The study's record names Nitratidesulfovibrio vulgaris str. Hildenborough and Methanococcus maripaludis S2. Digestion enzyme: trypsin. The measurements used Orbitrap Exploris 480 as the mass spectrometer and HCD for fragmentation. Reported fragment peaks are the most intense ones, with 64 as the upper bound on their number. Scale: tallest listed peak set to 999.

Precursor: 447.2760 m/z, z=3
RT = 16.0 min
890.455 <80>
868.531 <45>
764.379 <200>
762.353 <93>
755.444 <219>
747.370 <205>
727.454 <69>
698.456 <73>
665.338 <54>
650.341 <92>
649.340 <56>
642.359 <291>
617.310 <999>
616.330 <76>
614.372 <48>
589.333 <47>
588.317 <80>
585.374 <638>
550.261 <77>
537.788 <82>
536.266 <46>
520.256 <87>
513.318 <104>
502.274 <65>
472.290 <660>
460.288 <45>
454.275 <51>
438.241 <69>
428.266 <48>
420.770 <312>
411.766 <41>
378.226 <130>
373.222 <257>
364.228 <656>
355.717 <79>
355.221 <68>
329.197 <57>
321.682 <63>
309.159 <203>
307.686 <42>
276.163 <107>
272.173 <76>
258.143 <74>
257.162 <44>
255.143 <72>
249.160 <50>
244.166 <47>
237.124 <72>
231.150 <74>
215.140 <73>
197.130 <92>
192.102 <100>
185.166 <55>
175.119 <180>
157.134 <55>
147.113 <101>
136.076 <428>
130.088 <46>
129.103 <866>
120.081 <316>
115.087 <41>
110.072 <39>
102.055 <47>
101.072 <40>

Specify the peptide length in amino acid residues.
The peptide has 11 residues.

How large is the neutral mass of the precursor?
1338.806 Da [(m/z − 1.00728) × 3].

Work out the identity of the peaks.
m/z 175.119: y1 +R
m/z 272.173: y2 +P
m/z 373.222: y3 +T
m/z 472.290: y4 +V
m/z 585.374: y5 +L
m/z 698.456: y6 +I
m/z 513.318: b4
m/z 257.162: b4²⁺
m/z 642.359: b5 +E
m/z 321.682: b5²⁺
m/z 755.444: b6 +I
m/z 378.226: b6²⁺
m/z 868.531: b7 +L
m/z 255.143: y2-NH3
m/z 454.275: y4-H2O
m/z 727.454: a6
m/z 102.055: imm. E

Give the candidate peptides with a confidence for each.
RLKDEILVTPR, confident, 99%

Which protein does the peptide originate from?
Phenylacetate-coenzyme A ligase (paaK-3, Q727W9, Nitratidesulfovibrio vulgaris), residues 396 to 406.

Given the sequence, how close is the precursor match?
Compared with the calculated m/z (447.2734), the error amounts to +5.8 ppm.

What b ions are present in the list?
b4, b5, b6 and b7.